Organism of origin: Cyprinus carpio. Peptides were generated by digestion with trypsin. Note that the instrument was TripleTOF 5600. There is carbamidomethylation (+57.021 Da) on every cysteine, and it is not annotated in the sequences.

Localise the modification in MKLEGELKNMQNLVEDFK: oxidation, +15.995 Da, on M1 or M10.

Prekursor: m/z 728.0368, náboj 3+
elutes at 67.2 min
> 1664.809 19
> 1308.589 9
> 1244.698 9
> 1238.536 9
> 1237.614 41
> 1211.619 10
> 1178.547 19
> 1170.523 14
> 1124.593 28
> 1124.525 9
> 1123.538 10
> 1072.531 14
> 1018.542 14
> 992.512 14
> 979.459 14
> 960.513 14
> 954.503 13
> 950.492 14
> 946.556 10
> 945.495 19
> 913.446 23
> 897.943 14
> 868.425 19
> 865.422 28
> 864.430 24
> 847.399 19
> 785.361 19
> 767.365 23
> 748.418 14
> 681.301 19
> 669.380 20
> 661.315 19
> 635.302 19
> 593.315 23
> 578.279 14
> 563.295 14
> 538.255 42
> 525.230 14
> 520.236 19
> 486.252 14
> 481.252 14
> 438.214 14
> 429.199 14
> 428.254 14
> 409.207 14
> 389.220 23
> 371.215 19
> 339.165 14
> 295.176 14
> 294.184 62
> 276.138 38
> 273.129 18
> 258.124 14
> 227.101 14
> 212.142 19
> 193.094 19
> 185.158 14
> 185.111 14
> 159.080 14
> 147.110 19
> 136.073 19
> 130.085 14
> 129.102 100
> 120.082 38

Modified at M1: M(ox)KLEGELKNMQNLVEDFK. There is a fit between b2 at 276.138, b3 at 389.220 and b8 at 945.495 and M1, and none between b2 at 276.138, b3 at 389.220 and b8 at 945.495 and M10.

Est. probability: 0.99
Ion assignments: {"F immonium": 120.082, "y1-18": 129.102, "y1-17": 130.085, "y1": 147.110, "b2-18": 258.124, "b2": 276.138, "y2": 294.184, "b3-18": 371.215, "b3": 389.220, "y3": 409.207, "LEGE internal": 429.199, "y4-18": 520.236, "y4": 538.255, "y7": 864.430, "b8": 945.495, "y8": 992.512, "y9": 1123.538, "y14": 1664.809}